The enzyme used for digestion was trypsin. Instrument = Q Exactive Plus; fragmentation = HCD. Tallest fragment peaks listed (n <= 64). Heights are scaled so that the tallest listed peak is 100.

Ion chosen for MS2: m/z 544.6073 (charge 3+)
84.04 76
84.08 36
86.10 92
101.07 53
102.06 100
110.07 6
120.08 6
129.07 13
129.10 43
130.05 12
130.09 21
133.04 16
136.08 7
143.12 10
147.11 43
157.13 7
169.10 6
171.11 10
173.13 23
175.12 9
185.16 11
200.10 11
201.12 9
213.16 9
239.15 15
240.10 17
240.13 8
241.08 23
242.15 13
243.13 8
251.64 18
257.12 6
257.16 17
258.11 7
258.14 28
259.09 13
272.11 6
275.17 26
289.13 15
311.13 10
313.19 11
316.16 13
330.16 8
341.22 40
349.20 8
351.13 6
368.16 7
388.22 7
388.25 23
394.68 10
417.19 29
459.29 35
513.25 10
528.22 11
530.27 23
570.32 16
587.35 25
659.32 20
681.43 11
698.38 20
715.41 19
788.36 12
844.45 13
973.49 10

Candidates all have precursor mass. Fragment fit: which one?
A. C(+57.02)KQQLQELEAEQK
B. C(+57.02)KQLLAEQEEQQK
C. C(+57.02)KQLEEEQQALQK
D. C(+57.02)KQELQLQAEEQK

Candidate C: C(+57.02)KQLEEEQQALQK. b and y ions matched to peaks: 4 for A, 5 for B, 15 for C and 7 for D.

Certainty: 99%
Fragment matches:
84.04,Imm-E-18
84.08,Imm-K-17
86.10,Imm-L/I
101.07,Imm-Q
102.06,Imm-E
129.10,y1-18
130.09,y1-17
133.04,a1
147.11,y1
200.10,int. QA
240.10,int. EQ-18
241.08,int. EE-18
242.15,int. QL
243.13,int. LE
257.12,int. QQ
257.16,y2-18
258.11,int. EQ
258.14,y2-17
259.09,int. EE
272.11,b2-17
275.17,y2
289.13,b2
313.19,int. QAL
330.16,b5^2
388.25,y3
394.68,b6^2
417.19,b3
459.29,y4
513.25,b4-17
530.27,b4
570.32,y5-17
587.35,y5
659.32,b5
698.38,y6-17
715.41,y6
788.36,b6
844.45,y7
973.49,y8